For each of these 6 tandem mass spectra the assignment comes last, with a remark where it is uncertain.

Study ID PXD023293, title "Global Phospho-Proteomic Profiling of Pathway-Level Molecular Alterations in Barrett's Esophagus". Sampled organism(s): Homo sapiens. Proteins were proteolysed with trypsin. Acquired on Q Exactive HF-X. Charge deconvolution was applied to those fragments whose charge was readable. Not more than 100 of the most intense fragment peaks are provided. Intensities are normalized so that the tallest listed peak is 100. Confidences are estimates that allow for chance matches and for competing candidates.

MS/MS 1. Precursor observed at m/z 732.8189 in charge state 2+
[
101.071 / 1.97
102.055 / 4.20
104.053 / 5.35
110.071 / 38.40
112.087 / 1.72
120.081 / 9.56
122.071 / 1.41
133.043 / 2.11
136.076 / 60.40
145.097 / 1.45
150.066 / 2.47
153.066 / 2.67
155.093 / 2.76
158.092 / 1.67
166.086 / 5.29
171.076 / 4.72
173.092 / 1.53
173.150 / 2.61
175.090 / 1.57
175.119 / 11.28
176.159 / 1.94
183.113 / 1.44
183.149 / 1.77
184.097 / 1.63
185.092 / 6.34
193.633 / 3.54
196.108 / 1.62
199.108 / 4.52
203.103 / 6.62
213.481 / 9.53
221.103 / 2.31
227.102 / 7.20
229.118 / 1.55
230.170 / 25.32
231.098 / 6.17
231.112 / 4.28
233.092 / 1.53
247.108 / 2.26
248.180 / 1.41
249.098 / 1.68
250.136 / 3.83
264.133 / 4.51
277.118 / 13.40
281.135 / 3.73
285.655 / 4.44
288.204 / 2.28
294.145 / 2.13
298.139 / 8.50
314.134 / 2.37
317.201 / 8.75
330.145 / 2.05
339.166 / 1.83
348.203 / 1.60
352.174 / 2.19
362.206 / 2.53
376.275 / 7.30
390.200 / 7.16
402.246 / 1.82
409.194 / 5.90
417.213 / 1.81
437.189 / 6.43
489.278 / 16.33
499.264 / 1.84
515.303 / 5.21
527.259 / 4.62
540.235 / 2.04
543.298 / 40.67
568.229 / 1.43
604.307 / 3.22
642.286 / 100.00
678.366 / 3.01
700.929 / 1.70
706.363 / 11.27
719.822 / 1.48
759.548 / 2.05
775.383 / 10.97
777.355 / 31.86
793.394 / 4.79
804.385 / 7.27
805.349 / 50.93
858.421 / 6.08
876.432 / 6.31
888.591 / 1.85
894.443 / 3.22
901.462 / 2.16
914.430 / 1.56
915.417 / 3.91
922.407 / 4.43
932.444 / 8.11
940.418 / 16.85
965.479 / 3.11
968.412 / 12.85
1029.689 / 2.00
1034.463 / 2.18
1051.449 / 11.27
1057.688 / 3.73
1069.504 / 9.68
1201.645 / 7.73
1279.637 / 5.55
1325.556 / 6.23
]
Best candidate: (tmt)-C(cam)HDYYTTEF
ID confidence: 95%
Peak labels: 166.086 = y1, 390.200 = b1, 527.259 = b2, 642.286 = b3, 805.349 = b4, 968.412 = b5, 277.118 = y2-H2O, 1051.449 = b6-H2O, 362.206 = a1, 499.264 = a2, 777.355 = a4, 940.418 = a5, 185.092 = int TT-H2O, 203.103 = int TT, 231.098 = int TE, 102.055 = imm(E), 110.071 = imm(H), 120.081 = imm(F), 133.043 = imm(C(cam)), 136.076 = imm(Y), 230.170 = whole tag

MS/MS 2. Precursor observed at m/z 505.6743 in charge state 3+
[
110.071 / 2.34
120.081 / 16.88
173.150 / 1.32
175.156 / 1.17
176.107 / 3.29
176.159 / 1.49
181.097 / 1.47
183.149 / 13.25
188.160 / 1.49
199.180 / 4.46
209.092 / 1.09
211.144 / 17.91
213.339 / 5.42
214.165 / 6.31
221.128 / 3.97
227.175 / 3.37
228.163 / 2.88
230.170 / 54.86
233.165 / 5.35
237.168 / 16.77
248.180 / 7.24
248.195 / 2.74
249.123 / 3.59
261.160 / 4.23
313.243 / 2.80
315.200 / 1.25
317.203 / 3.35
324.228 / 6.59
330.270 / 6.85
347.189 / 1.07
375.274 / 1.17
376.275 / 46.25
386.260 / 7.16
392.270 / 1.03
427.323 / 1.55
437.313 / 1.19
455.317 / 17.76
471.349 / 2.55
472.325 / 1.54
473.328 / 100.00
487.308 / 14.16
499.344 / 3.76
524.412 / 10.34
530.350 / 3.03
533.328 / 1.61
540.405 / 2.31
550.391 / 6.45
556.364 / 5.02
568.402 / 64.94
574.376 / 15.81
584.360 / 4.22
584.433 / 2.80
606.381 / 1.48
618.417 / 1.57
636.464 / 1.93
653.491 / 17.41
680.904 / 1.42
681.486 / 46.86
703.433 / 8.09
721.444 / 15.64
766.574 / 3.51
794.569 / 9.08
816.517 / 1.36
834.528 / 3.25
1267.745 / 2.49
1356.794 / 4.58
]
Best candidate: K(tmt)PLIIFTPK(tmt)
ID confidence: 95%
Peak labels: 376.275 = y1, 473.328 = y2, 237.168 = y2(2+), 574.376 = y3, 721.444 = y4, 834.528 = y5, 455.317 = b2, 228.163 = b2(2+), 568.402 = b3, 681.486 = b4, 794.569 = b5, 556.364 = y3-H2O, 703.433 = y4-H2O, 816.517 = y5-H2O, 550.391 = b3-H2O, 330.270 = a1, 427.323 = a2, 540.405 = a3, 653.491 = a4, 766.574 = a5, 183.149 = int PL-CO, 199.180 = int LI-CO, 211.144 = int PL, 221.128 = int FT-CO, 227.175 = int LI, 233.165 = int IF-CO, 249.123 = int FT, 261.160 = int IF, 324.228 = int PLI, 437.313 = int PLII, 120.081 = imm(F), 230.170 = whole tag

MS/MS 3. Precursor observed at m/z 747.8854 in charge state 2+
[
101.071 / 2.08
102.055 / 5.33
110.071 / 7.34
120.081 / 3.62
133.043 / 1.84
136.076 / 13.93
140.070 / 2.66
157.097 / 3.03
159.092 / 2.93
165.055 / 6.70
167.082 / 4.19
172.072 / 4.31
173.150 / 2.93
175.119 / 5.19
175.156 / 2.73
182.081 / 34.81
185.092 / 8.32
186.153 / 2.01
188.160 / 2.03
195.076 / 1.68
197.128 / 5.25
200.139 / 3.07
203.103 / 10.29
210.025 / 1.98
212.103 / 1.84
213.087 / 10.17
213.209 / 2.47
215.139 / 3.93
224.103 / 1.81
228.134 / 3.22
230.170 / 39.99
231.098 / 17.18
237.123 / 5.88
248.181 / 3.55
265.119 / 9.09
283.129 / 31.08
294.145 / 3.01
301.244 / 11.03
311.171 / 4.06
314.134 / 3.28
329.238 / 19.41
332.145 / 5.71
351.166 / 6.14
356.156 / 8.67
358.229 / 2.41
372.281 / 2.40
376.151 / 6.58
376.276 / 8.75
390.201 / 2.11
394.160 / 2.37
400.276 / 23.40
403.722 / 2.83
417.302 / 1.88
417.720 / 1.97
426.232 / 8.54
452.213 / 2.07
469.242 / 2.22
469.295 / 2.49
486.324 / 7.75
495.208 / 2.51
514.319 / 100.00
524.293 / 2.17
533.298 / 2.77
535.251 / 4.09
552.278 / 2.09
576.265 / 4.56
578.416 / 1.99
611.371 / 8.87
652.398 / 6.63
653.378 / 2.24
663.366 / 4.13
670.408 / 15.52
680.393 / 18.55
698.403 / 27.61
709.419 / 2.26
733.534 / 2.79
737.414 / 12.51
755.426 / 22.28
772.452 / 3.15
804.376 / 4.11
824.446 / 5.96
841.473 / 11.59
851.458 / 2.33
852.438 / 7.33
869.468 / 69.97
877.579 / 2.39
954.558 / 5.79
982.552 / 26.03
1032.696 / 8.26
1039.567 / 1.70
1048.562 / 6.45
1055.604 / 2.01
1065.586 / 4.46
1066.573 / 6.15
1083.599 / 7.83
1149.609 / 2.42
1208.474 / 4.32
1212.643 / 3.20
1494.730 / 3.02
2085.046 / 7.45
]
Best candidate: (tmt)-VANPSGNLTETY
ID confidence: 99%
Peak labels: 182.081 = y1, 283.129 = y2, 329.238 = b1, 400.276 = b2, 514.319 = b3, 611.371 = b4, 698.403 = b5, 755.426 = b6, 869.468 = b7, 982.552 = b8, 1083.599 = b9, 1212.643 = b10, 265.119 = y2-H2O, 394.160 = y3-H2O, 495.208 = y4-H2O, 680.393 = b5-H2O, 737.414 = b6-H2O, 851.458 = b7-H2O, 852.438 = b7-NH3, 1065.586 = b9-H2O, 1066.573 = b9-NH3, 301.244 = a1, 372.281 = a2, 486.324 = a3, 670.408 = a5, 841.473 = a7, 954.558 = a8, 1055.604 = a9, 157.097 = int PS-CO, 167.082 = int PS-H2O, 172.072 = int GN, 185.092 = int PS, 197.128 = int LT-H2O, 200.139 = int NL-CO, 203.103 = int TE-CO, 212.103 = int NP, 213.087 = int TE-H2O, 215.139 = int LT, 228.134 = int NL, 231.098 = int TE, 314.134 = int TET-H2O, 332.145 = int TET, 356.156 = int NPSG, 469.242 = int PSGNL, 102.055 = imm(E), 136.076 = imm(Y), 230.170 = whole tag

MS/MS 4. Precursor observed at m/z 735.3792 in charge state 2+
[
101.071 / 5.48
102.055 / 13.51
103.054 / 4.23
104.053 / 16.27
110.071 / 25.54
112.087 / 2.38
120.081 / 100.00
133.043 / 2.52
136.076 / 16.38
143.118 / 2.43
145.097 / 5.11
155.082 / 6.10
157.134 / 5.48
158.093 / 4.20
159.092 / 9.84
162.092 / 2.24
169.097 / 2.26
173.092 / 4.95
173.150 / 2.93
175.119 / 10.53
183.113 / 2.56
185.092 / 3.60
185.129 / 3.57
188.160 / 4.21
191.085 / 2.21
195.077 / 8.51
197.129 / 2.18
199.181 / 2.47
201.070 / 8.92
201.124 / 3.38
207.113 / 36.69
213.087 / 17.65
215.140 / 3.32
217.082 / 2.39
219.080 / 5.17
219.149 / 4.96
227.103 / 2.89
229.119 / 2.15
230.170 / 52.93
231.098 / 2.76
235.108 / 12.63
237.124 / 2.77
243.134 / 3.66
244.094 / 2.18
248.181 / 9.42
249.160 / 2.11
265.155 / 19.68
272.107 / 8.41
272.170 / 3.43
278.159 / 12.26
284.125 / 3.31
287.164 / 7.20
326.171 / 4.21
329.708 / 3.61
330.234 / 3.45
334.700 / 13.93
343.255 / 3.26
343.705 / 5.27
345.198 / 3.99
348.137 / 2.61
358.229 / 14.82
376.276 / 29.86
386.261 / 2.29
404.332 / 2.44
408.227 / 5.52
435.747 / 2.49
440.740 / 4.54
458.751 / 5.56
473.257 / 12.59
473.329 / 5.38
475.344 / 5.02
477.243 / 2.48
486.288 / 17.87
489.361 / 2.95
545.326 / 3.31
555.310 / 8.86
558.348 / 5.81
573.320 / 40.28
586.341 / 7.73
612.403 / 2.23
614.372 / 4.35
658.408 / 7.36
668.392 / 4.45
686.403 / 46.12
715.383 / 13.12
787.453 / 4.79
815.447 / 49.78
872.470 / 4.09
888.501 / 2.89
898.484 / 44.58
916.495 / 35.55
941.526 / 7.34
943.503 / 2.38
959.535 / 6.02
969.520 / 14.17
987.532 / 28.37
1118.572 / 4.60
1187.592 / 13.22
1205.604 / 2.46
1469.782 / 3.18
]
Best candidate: (tmt)-QQSLETAMSFV
ID confidence: 99%
Peak labels: 265.155 = y2, 358.229 = b1, 486.288 = b2, 573.320 = b3, 686.403 = b4, 815.447 = b5, 916.495 = b6, 987.532 = b7, 1118.572 = b8, 1205.604 = b9, 555.310 = b3-H2O, 668.392 = b4-H2O, 898.484 = b6-H2O, 969.520 = b7-H2O, 1187.592 = b9-H2O, 330.234 = a1, 545.326 = a3, 658.408 = a4, 787.453 = a5, 888.501 = a6, 959.535 = a7, 145.097 = int TA-CO, 155.082 = int TA-H2O, 173.092 = int TA, 183.113 = int SL-H2O, 191.085 = int MS-CO, 201.070 = int MS-H2O, 201.124 = int SL, 207.113 = int SF-CO, 213.087 = int ET-H2O, 215.140 = int LE-CO, 219.080 = int MS, 231.098 = int ET, 235.108 = int SF, 243.134 = int LE, 101.071 = imm(Q), 102.055 = imm(E), 104.053 = imm(M), 120.081 = imm(F), 230.170 = whole tag

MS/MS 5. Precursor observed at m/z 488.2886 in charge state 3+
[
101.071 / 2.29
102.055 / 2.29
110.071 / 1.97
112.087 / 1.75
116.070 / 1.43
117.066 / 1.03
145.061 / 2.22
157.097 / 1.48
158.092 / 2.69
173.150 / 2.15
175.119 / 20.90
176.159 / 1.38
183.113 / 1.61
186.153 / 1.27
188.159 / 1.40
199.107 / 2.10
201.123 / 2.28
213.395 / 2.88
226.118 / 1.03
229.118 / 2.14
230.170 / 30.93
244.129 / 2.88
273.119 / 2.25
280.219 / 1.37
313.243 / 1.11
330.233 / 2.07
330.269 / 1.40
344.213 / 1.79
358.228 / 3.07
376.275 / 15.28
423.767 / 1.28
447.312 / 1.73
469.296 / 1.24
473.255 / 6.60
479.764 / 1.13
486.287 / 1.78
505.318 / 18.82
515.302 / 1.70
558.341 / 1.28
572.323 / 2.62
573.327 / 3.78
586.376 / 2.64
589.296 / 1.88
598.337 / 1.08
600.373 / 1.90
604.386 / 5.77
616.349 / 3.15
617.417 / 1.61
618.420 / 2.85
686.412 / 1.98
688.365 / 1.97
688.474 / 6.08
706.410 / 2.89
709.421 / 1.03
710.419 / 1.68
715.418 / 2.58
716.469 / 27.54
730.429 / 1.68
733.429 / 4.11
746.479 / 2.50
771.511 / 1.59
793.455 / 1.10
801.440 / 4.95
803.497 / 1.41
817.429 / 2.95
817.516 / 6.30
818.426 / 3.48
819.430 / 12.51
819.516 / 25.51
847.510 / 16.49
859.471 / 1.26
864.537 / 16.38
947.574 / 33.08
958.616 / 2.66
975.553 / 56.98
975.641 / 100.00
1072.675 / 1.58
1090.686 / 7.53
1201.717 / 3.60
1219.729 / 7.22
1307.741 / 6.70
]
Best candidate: SGVEK(tmt)EVEK(tmt)
ID confidence: 90%
Peak labels: 376.275 = y1, 505.318 = y2, 604.386 = y3, 733.429 = y4, 1090.686 = y5, 1219.729 = y6, 145.061 = b2, 244.129 = b3, 730.429 = b5, 859.471 = b6, 586.376 = y3-H2O, 715.418 = y4-H2O, 1072.675 = y5-H2O, 1201.717 = y6-H2O, 226.118 = b3-H2O, 117.066 = a2, 102.055 = imm(E), 230.170 = whole tag

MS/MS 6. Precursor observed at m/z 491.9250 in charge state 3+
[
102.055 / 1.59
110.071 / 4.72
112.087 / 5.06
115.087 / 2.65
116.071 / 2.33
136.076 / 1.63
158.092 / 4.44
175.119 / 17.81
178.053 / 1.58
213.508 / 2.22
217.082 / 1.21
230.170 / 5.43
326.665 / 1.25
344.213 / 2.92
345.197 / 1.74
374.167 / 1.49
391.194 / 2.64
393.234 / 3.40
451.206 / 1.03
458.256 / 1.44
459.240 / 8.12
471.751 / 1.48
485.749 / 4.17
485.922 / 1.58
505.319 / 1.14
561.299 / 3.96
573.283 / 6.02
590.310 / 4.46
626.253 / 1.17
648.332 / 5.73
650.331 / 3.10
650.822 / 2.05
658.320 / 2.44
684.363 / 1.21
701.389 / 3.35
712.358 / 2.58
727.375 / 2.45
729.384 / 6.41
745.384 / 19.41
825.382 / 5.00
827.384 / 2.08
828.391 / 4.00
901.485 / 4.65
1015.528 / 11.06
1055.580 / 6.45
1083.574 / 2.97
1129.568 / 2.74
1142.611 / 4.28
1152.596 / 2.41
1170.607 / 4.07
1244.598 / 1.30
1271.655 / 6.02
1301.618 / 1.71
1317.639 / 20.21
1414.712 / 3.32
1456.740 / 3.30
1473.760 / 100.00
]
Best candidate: (tmt)-N(deam)NNRPSGISER
ID confidence: 45%
Other candidates: (tmt)-NN(deam)NRPSGISER 40%; (tmt)-NNN(deam)RPSGISER 15%
Positional isomers that this scan does not fully resolve.
Peak labels for the leading candidate: 175.119 = y1, 391.194 = y3, 561.299 = y5, 648.332 = y6, 745.384 = y7, 901.485 = y8, 1015.528 = y9, 1129.568 = y10, 345.197 = b1, 459.240 = b2, 573.283 = b3, 729.384 = b4, 485.749 = b7(2+), 1083.574 = b8, 1170.607 = b9, 650.331 = b10(2+), 158.092 = y1-NH3, 374.167 = y3-NH3, 727.375 = y7-H2O, 712.358 = b4-NH3, 1152.596 = b9-H2O, 701.389 = a4, 1055.580 = a8, 1142.611 = a9, 485.922 = parent-H2O(3+), 1473.760 = parent, 102.055 = imm(E), 112.087 = imm(R-NH3), 230.170 = whole tag